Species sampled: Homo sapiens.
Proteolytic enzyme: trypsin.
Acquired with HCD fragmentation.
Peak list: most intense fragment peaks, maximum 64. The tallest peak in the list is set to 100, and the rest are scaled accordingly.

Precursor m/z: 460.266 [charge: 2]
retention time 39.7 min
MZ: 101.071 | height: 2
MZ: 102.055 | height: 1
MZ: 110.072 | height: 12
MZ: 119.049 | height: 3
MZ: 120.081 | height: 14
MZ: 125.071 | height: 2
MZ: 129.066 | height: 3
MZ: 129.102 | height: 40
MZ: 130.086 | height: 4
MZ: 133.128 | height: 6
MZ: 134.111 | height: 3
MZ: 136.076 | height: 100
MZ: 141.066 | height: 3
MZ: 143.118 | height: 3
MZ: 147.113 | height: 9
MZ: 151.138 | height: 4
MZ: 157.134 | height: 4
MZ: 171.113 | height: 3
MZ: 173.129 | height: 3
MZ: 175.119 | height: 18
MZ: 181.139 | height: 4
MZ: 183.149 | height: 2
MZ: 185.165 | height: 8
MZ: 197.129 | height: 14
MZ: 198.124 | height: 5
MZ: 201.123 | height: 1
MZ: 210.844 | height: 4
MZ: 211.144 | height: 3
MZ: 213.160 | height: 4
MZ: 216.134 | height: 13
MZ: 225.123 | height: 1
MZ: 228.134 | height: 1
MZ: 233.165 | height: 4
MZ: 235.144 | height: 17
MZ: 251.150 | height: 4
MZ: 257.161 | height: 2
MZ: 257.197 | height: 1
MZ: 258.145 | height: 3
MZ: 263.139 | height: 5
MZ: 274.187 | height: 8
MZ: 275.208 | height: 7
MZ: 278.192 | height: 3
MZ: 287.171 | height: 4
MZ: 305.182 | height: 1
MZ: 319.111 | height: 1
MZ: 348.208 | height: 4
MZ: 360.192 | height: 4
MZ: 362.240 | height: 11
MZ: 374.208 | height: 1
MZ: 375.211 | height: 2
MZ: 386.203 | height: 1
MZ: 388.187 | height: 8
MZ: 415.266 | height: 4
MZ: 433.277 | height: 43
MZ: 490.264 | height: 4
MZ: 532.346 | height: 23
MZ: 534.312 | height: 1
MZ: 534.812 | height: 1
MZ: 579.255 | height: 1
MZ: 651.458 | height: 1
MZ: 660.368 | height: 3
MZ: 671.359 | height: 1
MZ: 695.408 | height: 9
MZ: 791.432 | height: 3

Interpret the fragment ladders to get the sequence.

In neutral form, the 2+ precursor at m/z 460.266 has a mass of 918.517 Da.

From a start of water plus a proton (19.018), the y ions read from the C-terminal end:
y1 147.113: +128.095 = K
y2 275.208: +128.095 = K
y3 362.240: +87.032 = S
y4 433.277: +71.037 = A
y5 532.346: +99.069 = V
y6 695.408: +163.062 = Y
Interval from the last y ion to the full peptide (MH+): 224.12 = residues not identified by this step

b series, read from the N-terminus, starting from a proton (1.007):
b? 225.123: +224.116 = residues not identified by this step
b? 388.187: +163.064 = Y

Together the steps give [gap 224.116]YVASKK, with each open stretch written as its mass.

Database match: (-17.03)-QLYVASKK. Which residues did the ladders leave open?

224.116 = (-17.03)-QL (calculated 224.116)
Calculated mass 918.517 Da; observed 918.517 Da.

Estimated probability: 0.99
Identified fragments:
147.113,y1
275.208,y2
362.240,y3
433.277,y4
532.346,y5
695.408,y6
348.208,y6 2+
225.123,b2
388.187,b3
129.102,y1-H2O
130.086,y1-NH3
257.197,y2-H2O
415.266,y4-H2O
197.129,a2
360.192,a3
143.118,internal VA-CO
171.113,internal VA
198.124,internal SK-H2O
216.134,internal SK
235.144,internal YV-CO
258.145,internal VAS
263.139,internal YV
287.171,internal ASK
101.071,Q immonium
136.076,Y immonium